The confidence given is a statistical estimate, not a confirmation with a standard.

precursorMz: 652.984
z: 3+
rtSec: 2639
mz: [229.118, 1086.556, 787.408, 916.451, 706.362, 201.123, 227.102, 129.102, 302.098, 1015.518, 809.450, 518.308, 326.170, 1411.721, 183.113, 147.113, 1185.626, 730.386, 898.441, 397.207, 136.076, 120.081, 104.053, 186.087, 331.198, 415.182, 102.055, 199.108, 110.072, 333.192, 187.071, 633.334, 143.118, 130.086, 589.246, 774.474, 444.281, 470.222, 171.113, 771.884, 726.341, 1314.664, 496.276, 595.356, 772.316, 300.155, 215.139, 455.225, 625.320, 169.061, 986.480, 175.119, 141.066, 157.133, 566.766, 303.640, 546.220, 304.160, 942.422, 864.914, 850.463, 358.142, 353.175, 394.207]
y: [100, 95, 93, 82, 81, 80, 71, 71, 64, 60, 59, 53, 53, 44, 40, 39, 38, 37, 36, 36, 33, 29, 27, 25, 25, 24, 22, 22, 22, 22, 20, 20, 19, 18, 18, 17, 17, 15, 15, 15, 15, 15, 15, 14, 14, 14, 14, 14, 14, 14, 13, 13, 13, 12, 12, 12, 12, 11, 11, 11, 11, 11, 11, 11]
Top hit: LDADMPEVAVEGPN(deam)GKWK
Confidence: 99%
Other contenders: none
Modified residues: deamidation on N14; Explained intensity: 76%; Cleavages seen: 15 of 17; Protein: Neuroblast differentiation-associated protein AHNAK (AHNAK, Q09666); Organism: Homo sapiens; Stretches of unproven order: L1-D2, G15-K16
Annotation: {"b2": 229.118, "y10": 1086.556, "y7": 787.408, "y8": 916.451, "y13++": 706.362, "a2": 201.123, "int PE": 227.102, "y1-H2O": 129.102, "int DAD": 302.098, "y9": 1015.518, "y4": 518.308, "int PEV": 326.170, "y13": 1411.721, "y1": 147.113, "y11": 1185.626, "y6": 730.386, "y8-H2O": 898.441, "int PEVA": 397.207, "Imm-M": 104.053, "b4": 415.182, "Imm-E": 102.055, "int PE-CO": 199.108, "y2": 333.192, "int DA": 187.071, "y5": 633.334, "int VA-CO": 143.118, "y1-NH3": 130.086, "int VA": 171.113, "y14++": 771.884, "y12": 1314.664, "int PEVAV": 496.276, "b7": 772.316, "b3": 300.155, "int PEVAVE": 625.320, "b5": 546.220, "b9": 942.422, "y16++": 864.914, "int MPE": 358.142, "y7++": 394.207}

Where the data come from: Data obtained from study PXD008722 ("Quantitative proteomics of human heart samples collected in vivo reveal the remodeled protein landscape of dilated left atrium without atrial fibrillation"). Species sampled: Homo sapiens. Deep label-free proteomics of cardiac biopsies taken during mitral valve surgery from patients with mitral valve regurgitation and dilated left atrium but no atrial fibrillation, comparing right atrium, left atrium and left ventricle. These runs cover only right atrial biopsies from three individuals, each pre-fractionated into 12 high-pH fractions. The peptides result from digestion with trypsin. Acquisition details: instrument Q Exactive, fragmentation HCD.